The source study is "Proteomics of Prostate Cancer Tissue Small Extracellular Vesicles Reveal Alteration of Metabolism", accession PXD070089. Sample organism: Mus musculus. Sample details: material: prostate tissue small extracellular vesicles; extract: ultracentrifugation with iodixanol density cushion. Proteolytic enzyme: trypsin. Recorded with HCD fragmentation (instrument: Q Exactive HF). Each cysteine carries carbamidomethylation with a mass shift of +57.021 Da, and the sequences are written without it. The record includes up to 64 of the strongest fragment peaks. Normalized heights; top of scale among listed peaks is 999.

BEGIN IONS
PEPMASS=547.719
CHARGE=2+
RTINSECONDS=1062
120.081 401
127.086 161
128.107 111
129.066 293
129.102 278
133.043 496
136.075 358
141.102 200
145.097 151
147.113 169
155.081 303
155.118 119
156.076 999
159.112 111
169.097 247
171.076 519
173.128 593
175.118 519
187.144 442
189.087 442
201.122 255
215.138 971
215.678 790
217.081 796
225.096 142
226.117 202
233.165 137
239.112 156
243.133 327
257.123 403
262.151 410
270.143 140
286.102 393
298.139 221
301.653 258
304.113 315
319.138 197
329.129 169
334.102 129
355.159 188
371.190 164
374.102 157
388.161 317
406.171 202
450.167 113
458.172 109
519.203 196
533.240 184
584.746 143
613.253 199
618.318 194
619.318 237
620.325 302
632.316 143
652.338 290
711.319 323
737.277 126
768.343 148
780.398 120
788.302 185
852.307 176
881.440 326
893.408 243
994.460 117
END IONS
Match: IEDM(+15.99)AMMTH
Reliability: 50%
Close rivals: LEDM(+15.99)AMMTH (50%)
Measured neutral mass: 1093.423 Da
What each peak is for the leading candidate:
  156.08 y1
  215.14 a2
  257.12 y2
  243.13 b2
  388.16 y3
  519.20 y4
  788.30 y7-CH4SO
  852.31 y7
  239.11 y2-H2O
  334.10 DM(+15.99)A internal
  737.28 y6